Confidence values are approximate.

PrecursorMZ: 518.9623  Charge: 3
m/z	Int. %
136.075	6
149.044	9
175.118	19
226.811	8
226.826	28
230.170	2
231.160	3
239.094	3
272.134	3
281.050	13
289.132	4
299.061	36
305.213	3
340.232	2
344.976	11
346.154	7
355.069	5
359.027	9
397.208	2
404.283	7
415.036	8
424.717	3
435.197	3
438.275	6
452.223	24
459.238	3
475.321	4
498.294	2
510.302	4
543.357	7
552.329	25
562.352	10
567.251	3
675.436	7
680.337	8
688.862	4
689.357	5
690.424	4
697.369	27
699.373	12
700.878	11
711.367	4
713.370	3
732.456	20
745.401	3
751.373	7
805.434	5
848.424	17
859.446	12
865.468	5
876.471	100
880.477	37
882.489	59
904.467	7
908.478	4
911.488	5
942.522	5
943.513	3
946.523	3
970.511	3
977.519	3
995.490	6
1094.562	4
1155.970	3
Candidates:
1) (tmtpro)-RVFPAIDYNR - 99%
PTMs: a TMTpro tag on the N-terminus
Molecular formula: C65[13C]7H112N18[15N]2O18
Error: +0.8 ppm
Share of listed intensity explained: 23%
Backbone bonds with an ion: 8 of 9
Precursor neutral mass: 1553.865 Da
Stretches of unproven order: Y8-N9
Annotation:
175.118  y1
452.223  y3
567.251  y4
680.337  y5
751.373  y6
848.424  y7
424.717  y7²⁺
995.490  y8
1094.562  y9
231.160  b1²⁺
438.275  b5²⁺
552.329  b7²⁺
272.134  y2-NH3
435.197  y3-NH3
543.357  b2-NH3
690.424  b3-NH3
397.208  internal PAID
136.075  imm Y
305.213  cleaved tag

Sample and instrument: Proteolytic enzyme: trypsin. The peptides were measured on Orbitrap Fusion Lumos.